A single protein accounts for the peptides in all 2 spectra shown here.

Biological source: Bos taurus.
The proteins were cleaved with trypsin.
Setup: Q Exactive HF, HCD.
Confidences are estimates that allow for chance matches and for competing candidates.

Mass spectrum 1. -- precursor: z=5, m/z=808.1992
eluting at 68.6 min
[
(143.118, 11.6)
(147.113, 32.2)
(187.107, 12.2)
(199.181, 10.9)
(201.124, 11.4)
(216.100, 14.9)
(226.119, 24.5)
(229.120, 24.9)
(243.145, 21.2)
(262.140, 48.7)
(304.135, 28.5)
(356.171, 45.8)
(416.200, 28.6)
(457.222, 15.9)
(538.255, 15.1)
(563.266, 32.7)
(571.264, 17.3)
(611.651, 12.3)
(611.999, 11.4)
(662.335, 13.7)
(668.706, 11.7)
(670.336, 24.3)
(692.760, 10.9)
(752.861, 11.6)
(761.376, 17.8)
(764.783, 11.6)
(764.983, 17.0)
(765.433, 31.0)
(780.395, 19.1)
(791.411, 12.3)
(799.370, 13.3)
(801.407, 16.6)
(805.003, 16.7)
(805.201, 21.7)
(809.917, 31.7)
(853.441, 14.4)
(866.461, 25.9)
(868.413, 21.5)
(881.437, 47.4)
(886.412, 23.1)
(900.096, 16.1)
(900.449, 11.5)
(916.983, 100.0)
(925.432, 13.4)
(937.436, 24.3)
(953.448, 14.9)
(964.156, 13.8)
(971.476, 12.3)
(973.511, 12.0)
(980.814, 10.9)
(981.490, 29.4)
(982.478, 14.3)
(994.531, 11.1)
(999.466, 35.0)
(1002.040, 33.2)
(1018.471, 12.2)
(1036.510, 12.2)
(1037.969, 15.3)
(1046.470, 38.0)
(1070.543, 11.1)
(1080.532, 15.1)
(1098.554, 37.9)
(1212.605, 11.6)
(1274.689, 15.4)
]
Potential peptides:
1. FAHTNVESLVNKYDDDGEGITLFRPSHLTNKFEDK, probability 0.99
Fragment ions: y(1) at 147.11 | internal-SL at 201.12 | internal-TN at 216.10 | internal-VE at 229.12 | internal-NK at 243.15 | y(2) at 262.14 | b(3) at 356.17 | b(4) at 457.22 | y(4) at 538.26 | b(5) at 571.26 | y(15)³⁺ at 611.65 | b(12)-NH3²⁺ at 662.34 | b(6) at 670.34 | y(6) at 780.40 | b(7) at 799.37 | y(13)-NH3²⁺ at 801.41 | y(13)²⁺ at 809.92 | y(14)²⁺ at 866.46 | y(7) at 881.44 | b(8) at 886.41 | y(15)²⁺ at 916.98 | b(17)²⁺ at 953.45 | y(16)²⁺ at 973.51 | b(9)-H2O at 981.49 | b(9)-NH3 at 982.48 | y(8) at 994.53 | y(17)²⁺ at 1002.04 | b(19)-NH3²⁺ at 1037.97 | b(19)²⁺ at 1046.47 | b(10)-H2O at 1080.53 | b(10) at 1098.55 | b(11) at 1212.61

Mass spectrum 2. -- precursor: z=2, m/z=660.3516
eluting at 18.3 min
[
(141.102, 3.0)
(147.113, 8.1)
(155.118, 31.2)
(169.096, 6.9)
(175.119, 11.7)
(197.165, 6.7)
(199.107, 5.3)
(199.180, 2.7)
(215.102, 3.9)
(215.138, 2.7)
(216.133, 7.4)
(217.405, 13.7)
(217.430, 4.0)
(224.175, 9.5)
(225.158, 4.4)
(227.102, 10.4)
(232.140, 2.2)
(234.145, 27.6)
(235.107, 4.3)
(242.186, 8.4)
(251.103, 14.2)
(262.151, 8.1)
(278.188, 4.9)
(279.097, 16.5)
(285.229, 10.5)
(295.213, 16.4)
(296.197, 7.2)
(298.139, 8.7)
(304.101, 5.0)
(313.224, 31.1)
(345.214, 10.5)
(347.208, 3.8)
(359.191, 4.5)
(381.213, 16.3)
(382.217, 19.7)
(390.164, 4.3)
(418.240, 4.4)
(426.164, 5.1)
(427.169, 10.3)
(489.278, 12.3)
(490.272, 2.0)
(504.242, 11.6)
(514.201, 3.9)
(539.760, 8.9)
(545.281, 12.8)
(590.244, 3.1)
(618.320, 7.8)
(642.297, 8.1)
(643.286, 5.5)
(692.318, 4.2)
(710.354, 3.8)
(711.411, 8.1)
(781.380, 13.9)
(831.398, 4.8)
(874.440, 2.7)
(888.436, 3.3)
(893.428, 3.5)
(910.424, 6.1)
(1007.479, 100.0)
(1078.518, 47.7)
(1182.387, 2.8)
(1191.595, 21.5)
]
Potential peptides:
1. KLAPEYEAAATR, probability 0.99
Fragment ions: internal-AP-CO at 141.10 | internal-AP at 169.10 | y(1) at 175.12 | internal-PE-CO at 199.11 | b(2)-H2O at 224.18 | b(2)-NH3 at 225.16 | internal-PE at 227.10 | b(2) at 242.19 | a(3) at 285.23 | b(3)-H2O at 295.21 | b(3)-NH3 at 296.20 | internal-APE at 298.14 | b(3) at 313.22 | y(3) at 347.21 | internal-PEY at 390.16 | y(4) at 418.24 | y(5) at 489.28 | y(9)²⁺ at 504.24 | y(10)²⁺ at 539.76 | internal-PEYEA at 590.24 | y(6) at 618.32 | y(7) at 781.38 | y(8) at 910.42 | y(9) at 1007.48 | y(10) at 1078.52 | y(11) at 1191.60

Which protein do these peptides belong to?
Protein disulfide-isomerase A3 (PDIA3, P38657).

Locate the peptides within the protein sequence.
KLAPEYEAAATR (62-73), FAHTNVESLVNKYDDDGEGITLFRPSHLTNKFEDK (184-218).

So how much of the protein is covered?
Out of 505 residues, 47; that is 9%.